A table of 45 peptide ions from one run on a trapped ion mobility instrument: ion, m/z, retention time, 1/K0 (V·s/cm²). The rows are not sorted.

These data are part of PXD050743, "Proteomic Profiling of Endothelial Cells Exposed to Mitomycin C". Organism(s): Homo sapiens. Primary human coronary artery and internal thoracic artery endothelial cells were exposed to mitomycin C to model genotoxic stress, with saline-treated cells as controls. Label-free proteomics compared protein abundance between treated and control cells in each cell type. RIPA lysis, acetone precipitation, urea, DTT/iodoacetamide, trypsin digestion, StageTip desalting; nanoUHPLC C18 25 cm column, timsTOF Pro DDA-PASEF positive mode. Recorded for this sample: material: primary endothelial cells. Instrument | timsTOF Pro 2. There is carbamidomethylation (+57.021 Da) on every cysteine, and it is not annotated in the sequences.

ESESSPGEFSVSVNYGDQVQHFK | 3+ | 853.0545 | 34.6 min | 1.046
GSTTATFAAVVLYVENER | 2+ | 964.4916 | 59.2 min | 1.256
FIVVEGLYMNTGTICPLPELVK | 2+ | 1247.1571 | 61.3 min | 1.305
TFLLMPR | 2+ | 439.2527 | 40.4 min | 0.773
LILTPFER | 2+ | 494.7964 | 41.3 min | 0.811
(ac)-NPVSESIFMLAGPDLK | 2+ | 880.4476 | 34.0 min | 1.107
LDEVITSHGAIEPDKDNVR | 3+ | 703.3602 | 20.3 min | 0.949
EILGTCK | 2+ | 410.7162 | 11.2 min | 0.753
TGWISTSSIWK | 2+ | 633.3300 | 43.8 min | 0.921
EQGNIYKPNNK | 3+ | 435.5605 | 7.2 min | 0.784
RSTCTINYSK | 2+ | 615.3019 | 7.7 min | 0.926
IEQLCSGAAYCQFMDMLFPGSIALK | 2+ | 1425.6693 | 63.0 min | 1.381
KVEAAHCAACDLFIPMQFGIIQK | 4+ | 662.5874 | 54.2 min | 0.933
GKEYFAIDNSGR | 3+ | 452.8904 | 17.7 min | 0.764
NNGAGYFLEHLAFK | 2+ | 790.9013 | 49.1 min | 1.077
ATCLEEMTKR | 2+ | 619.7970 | 13.1 min | 0.933
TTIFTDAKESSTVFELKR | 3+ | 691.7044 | 35.9 min | 0.963
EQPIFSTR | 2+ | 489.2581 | 18.0 min | 0.831
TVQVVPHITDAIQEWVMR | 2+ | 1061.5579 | 58.1 min | 1.196
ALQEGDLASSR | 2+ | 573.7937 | 12.5 min | 0.884
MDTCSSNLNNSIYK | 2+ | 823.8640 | 18.4 min | 1.040
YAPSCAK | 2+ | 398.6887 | 6.1 min | 0.760
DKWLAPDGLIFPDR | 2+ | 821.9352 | 51.0 min | 1.058
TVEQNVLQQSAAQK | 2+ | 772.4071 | 16.6 min | 1.006
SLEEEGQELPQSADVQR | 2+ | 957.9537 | 21.5 min | 1.100
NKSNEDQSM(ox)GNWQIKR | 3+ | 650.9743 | 10.1 min | 0.890
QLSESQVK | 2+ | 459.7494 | 7.8 min | 0.803
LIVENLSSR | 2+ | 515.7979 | 23.0 min | 0.842
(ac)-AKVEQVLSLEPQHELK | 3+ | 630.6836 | 40.1 min | 0.913
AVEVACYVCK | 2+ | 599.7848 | 21.3 min | 0.897
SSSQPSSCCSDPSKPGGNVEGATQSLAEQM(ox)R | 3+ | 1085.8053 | 17.8 min | 1.036
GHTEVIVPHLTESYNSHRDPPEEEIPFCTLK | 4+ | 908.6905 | 39.7 min | 1.018
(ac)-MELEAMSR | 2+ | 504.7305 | 36.4 min | 0.848
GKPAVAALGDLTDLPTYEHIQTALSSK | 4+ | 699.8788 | 52.7 min | 0.913
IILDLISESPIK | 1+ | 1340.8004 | 55.6 min | 1.547
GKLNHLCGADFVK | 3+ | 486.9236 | 17.8 min | 0.845
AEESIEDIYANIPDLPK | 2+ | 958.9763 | 53.5 min | 1.160
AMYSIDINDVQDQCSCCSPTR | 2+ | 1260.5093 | 33.2 min | 1.255
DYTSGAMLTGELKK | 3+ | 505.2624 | 25.8 min | 0.841
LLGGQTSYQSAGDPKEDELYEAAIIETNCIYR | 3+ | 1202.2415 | 52.5 min | 1.161
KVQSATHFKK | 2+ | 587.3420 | 5.2 min | 0.873
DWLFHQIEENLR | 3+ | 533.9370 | 54.8 min | 0.794
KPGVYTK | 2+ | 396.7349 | 5.9 min | 0.768
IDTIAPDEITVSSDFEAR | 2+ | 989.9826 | 43.6 min | 1.136
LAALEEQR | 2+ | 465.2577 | 12.7 min | 0.790